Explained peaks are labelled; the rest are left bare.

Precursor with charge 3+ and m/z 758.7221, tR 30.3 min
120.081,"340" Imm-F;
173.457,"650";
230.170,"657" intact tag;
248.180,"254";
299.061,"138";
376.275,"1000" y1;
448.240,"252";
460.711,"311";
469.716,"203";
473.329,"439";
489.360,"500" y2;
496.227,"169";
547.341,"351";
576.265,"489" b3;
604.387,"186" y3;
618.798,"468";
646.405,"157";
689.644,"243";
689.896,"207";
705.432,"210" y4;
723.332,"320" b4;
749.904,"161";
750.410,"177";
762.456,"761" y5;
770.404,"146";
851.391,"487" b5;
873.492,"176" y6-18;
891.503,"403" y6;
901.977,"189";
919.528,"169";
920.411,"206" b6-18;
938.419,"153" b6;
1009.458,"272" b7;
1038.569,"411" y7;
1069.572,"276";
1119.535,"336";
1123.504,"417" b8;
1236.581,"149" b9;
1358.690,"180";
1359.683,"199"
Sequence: [TMT6plex]-C[Carbamidomethyl]ADFQSANLFEGTDLK[TMT6plex] (99%)
Modified residues: a TMT 6/10/11-plex tag on the N-terminus, carbamidomethylation on C1 and a TMT 6/10/11-plex tag on K16 | Monoisotopic mass: 2273.1404 Da | Error: +1.8 ppm | Backbone bonds with an ion: 13 of 15 | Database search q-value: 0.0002 | Source protein: Phospholipase A1 member A (PLA1A, Q53H76) | Residues: 35-50 | Protein's organism: Homo sapiens | Precursor neutral mass: 2273.144 Da | Residues the ladder does not order: C1-D3

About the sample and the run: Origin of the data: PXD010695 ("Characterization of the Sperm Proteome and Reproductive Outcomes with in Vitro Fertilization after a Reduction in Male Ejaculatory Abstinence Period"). The sample under study is from Homo sapiens. Sample details: material: sperm from semen; clinical group: normal. The protease here was trypsin. Fragment spectra were generated by HCD and measured on Orbitrap Fusion.